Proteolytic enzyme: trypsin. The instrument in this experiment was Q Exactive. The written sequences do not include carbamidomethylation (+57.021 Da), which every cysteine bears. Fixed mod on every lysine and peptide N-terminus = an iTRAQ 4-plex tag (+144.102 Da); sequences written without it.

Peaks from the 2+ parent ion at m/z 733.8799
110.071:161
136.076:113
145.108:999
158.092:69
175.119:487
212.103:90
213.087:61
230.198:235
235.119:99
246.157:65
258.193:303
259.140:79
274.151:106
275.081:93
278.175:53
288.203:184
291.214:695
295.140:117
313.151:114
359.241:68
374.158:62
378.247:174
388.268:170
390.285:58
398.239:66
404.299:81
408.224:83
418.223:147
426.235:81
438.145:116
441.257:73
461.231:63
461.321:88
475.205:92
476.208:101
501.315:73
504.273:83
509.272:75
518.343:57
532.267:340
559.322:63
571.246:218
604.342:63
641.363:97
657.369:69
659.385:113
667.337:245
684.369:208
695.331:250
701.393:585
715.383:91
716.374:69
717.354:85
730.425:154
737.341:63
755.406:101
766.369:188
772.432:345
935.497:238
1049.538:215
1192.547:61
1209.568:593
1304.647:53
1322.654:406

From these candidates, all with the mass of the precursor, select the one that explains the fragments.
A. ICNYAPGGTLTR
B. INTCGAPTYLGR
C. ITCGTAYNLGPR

ICNYAPGGTLTR, listed as A.

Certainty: very high, 99%
Peak identities: 145.108 (tag ion) | 1209.568 (y11) | 701.393 (y7) | 175.119 (y1) | 772.432 (y8) | 532.267 (b3) | 258.193 (b1) | 695.331 (b4) | 667.337 (a4) | 935.497 (y9) | 230.198 (a1) | 1049.538 (y10) | 684.369 (y7-NH3) | 766.369 (b5) | 418.223 (b2) | 438.145 (int(CNY)) | 313.151 (int(PGGT)) | 136.076 (Imm-Y) | 755.406 (y8-NH3) | 275.081 (int(CN)) | 212.103 (int(PGG)) | 504.273 (a3) | 426.235 (int(PGGTL)) | 259.140 (y2-NH3) | 158.092 (y1-NH3) | 604.342 (y6) | 1192.547 (y11-NH3)